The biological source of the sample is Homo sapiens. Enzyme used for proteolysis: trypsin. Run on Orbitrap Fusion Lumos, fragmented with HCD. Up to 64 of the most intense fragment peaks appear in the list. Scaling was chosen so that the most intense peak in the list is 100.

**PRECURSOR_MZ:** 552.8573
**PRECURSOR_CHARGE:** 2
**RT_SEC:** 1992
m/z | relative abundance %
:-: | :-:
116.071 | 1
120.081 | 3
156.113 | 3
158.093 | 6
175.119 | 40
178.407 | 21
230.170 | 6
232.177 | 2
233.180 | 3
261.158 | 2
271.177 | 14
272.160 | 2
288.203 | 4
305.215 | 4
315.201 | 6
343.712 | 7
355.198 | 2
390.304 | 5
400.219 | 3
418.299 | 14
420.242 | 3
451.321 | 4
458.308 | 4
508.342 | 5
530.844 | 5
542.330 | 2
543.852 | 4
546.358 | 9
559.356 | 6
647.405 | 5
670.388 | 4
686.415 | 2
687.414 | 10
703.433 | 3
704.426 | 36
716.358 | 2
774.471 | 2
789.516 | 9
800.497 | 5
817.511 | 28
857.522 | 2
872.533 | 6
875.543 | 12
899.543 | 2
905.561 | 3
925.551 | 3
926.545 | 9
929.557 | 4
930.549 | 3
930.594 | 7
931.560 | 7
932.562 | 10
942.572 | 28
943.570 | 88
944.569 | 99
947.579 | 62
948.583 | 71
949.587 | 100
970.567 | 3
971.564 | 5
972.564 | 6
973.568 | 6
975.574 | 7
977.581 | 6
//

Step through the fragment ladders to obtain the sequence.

Charge 2+ and m/z 552.8573 put the neutral mass of the precursor at 1103.700 Da.

y series from the C-terminal end, starting value H2O + H+ (19.018):
y1 175.119: +156.101 = R
y2 288.203: +113.084 = L/I
y4 458.308: +170.105 = a gap that could be A + V, or G + L/I
y5 559.356: +101.048 = T
y6 687.414: +128.058 = Q
Mass difference, last y ion to MH+: 417.29 = L/I with the terminal +304.21

b series read N-terminus first; origin at a proton (1.007):
b1 418.299: +417.292 = L/I with the terminal +304.21
b2 546.358: +128.059 = Q
b3 647.405: +101.047 = T
b4 704.426: +57.021 = G
b5 817.511: +113.085 = L/I
b6 930.594: +113.083 = L/I
Subtracting water and the last b ion from MH+: 156.10 = R

The peptide comes out as [+304.2071]-LQTGILR, calculated mass 1103.699 Da. Caveat: nothing in these steps tells L from I.

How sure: confident, 99%
Labelled peaks: 158.093 y(1)-NH3, 175.119 y(1), 271.177 y(2)-NH3, 272.160 internal TGI, 288.203 y(2), 305.215 whole tag, 390.304 a(1), 400.219 internal QTGI, 418.299 b(1), 458.308 y(4), 542.330 y(5)-NH3, 543.852 prec-H2O^2+, 546.358 b(2), 559.356 y(5), 647.405 b(3), 670.388 y(6)-NH3, 686.415 b(4)-H2O, 687.414 y(6), 704.426 b(4), 789.516 a(5), 817.511 b(5), 930.594 b(6)